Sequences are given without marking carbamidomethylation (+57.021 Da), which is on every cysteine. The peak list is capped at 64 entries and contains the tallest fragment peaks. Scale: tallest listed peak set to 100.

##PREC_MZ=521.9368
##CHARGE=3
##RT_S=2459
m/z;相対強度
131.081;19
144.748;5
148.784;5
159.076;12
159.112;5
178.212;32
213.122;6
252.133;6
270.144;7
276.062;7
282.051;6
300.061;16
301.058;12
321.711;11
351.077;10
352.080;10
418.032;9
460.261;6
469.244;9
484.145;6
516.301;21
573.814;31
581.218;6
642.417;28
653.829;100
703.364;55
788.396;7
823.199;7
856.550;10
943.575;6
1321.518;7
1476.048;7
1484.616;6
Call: SAVCDLLERPTFR 0.90
PTMs: only the fixed ones
Theoretical neutral mass: 1562.7875 Da
Explained intensity: 55%
Protein match: Linear gramicidin synthetase subunit D (mps2, Q3L891)
Position in protein: 1196-1208
Species: Mycolicibacterium smegmatis
Residues the ladder does not order: S1-A2, L6-R13
Peak annotations:
m/z 516.301: y8++
m/z 573.814: y9++
m/z 653.829: y10++
m/z 703.364: y11++
m/z 469.244: y11+++
m/z 159.076: b2
m/z 252.133: y4-NH3++
m/z 788.396: y6-NH3
m/z 131.081: a2
m/z 276.062: int. CD

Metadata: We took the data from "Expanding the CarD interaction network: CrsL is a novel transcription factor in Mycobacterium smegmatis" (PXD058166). Sample source (organism): Mycolicibacterium smegmatis. Recorded for this sample: material: cells; genotype: ApeB-FLAG; treatment: anhydrotetracycline induction; dose: 10 ng/mL anhydrotetracycline; time: exponential phase (6 h); medium: Middlebrook 7H9 with 0.2% glycerol and 0.05% Tween 80; extract: anti-FLAG immunoprecipitation eluate. Digestion was done with trypsin. Fragmentation was carried out by HCD, with Orbitrap Fusion Lumos as the instrument.